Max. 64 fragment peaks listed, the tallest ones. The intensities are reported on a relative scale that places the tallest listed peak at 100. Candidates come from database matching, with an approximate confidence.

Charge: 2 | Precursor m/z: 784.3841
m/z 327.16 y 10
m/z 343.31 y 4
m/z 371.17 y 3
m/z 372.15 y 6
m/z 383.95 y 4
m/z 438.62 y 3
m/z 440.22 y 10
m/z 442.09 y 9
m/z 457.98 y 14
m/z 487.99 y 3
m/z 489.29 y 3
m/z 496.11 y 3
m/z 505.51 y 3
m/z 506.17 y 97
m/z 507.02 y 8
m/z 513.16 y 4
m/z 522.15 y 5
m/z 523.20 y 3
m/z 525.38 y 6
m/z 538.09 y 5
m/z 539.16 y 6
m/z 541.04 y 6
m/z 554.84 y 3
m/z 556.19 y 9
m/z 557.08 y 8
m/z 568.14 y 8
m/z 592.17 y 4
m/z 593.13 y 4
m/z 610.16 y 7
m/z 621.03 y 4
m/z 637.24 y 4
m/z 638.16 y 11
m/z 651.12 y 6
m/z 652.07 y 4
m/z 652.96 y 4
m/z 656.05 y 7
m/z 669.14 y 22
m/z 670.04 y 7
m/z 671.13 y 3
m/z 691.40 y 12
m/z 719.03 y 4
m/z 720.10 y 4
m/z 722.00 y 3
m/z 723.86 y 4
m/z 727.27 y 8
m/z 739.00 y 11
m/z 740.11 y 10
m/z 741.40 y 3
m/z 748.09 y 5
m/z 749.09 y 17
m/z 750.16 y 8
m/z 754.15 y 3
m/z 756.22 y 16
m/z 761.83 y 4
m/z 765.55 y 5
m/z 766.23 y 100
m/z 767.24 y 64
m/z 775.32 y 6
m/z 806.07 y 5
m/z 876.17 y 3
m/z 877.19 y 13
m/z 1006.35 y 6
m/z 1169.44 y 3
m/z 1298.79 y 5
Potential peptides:
1) LREYEANGQGFQR [fairly high]
Share of listed intensity explained: 8% | Backbone bonds with an ion: 5 of 12 | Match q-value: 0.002
Marked peaks: 806.07 (y7), 877.19 (y8), 1006.35 (y9), 1169.44 (y10), 691.40 (b5), 876.17 (b7), 371.17 (a3), 775.32 (precursor-H2O^2)

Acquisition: Protease used: trypsin. Recorded with CID fragmentation (instrument: Orbitrap Fusion Lumos). Fragment m/z values are accurate only to about 0.5.